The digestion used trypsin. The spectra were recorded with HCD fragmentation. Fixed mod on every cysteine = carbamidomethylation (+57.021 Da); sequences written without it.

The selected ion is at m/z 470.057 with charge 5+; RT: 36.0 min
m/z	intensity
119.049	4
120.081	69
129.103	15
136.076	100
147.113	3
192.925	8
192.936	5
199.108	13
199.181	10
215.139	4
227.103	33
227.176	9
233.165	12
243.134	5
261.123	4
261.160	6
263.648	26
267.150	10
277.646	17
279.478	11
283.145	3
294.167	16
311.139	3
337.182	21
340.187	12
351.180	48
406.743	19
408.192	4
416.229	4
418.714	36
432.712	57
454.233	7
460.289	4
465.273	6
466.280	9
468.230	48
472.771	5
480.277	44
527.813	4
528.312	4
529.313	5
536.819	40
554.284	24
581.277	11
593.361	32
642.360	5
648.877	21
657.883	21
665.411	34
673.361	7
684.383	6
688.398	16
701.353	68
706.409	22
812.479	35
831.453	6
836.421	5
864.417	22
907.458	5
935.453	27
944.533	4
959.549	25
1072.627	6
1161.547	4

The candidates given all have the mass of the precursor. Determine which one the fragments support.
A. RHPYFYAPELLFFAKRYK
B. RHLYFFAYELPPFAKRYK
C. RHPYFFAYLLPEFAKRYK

A, which is RHPYFYAPELLFFAKRYK. How many b and y ions match? 23 for A, 6 for B and 10 for C.

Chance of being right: 99%
Interpreted peaks:
120.081  Imm-F
129.103  y1-18
136.076  Imm-Y
147.113  y1
199.108  internal PE-28
199.181  internal LL-28
215.139  internal EL-28
227.103  internal PE
227.176  internal LL
233.165  internal LF-28
243.134  internal EL
261.123  internal PY
261.160  internal LF
277.646  b4^2
283.145  internal YF-28
294.167  b2
311.139  internal YF
340.187  internal PEL
351.180  b5^2
406.743  y6^2
408.192  internal PYF
432.712  b6^2
466.280  y3
468.230  b7^2
480.277  y7^2
536.819  y8^2
554.284  b4
581.277  b9^2
593.361  y9^2
648.877  y10-18^2
657.883  y10^2
665.411  y5
673.361  a5
701.353  b5
706.409  y11^2
812.479  y6
836.421  a6
864.417  b6
907.458  a7
935.453  b7
959.549  y7
1072.627  y8
1161.547  b9